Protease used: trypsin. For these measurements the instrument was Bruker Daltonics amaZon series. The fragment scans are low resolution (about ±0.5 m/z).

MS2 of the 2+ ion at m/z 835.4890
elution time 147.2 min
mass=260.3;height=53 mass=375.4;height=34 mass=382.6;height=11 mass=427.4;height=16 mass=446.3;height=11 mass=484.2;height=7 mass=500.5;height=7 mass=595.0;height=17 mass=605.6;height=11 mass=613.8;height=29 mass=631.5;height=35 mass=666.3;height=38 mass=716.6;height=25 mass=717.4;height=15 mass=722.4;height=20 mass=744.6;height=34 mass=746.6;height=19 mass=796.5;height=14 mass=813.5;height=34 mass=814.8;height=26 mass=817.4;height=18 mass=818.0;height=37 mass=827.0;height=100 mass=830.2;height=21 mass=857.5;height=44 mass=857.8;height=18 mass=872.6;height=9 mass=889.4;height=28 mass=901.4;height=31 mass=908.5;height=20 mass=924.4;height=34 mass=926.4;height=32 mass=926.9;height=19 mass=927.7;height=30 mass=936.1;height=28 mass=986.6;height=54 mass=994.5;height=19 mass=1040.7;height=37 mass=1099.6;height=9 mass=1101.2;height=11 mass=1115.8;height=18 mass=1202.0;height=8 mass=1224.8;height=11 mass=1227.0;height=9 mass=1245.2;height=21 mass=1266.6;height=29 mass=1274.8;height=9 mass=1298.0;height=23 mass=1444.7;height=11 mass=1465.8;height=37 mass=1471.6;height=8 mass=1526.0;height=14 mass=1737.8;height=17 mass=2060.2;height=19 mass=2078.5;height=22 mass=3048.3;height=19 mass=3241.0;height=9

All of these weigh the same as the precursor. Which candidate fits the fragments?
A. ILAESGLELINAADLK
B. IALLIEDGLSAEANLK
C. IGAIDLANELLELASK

Answer: A, ILAESGLELINAADLK.

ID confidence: near certain
Interpreted peaks:
y2: 260.3
y3: 375.4
y4: 446.3
y6: 631.5
y7: 744.6
y8: 857.5
y9: 986.6
y10: 1099.6
y14^2: 722.4
b4: 427.4
b8: 813.5
b9: 926.4
b12: 1224.8
y5-NH3: 500.5
b7-H2O: 666.3
b9-H2O: 908.5
parent-H2O^2: 827.0